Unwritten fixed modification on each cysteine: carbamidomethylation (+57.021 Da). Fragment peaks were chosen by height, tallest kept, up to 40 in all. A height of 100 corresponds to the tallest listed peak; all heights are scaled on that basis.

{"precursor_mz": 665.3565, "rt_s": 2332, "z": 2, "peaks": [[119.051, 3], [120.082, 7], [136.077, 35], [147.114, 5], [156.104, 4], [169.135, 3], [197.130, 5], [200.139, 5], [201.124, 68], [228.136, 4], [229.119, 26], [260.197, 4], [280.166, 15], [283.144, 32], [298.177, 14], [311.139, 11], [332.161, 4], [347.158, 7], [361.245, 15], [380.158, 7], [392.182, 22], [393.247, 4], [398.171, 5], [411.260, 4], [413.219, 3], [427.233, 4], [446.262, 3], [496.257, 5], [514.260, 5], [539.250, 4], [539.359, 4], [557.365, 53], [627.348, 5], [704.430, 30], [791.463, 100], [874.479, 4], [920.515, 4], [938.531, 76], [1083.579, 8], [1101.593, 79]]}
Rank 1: DIYFSFPVTIK, 0.99
Monoisotopic mass: 1328.7016 Da; Error: -2.4 ppm; Cleavages seen: 8 of 10; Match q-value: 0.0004; Precursor neutral mass: 1328.698 Da; Residues the ladder does not order: D1-I2, P7-V8
Fragment annotation:
| m/z | ion |
|---|---|
| 791.463 | y7+ |
| 1101.593 | y9+ |
| 938.531 | y8+ |
| 201.124 | a2+ |
| 557.365 | y5+ |
| 136.077 | imm Y |
| 283.144 | int YF-CO |
| 704.430 | y6+ |
| 229.119 | b2+ |
| 392.182 | b3+ |
| 280.166 | int PVT-H2O |
| 361.245 | y3+ |
| 298.177 | int PVT |
| 311.139 | int YF |
| 1083.579 | y9-H2O+ |
| 380.158 | int YFS-H2O |
| 120.082 | imm F |
| 147.114 | y1+ |
| 197.130 | int PV |
| 398.171 | int YFS |
| 920.515 | y8-H2O+ |
| 539.359 | y5-H2O+ |
| 260.197 | y2+ |
| 411.260 | int PVTI |
| 332.161 | int SFP |
| 539.250 | b4+ |
| 169.135 | int PV-CO |

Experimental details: The sample was prepared from Taenia hydatigena. Proteins were subjected to digestion with trypsin. Spectra were acquired on TripleTOF 5600.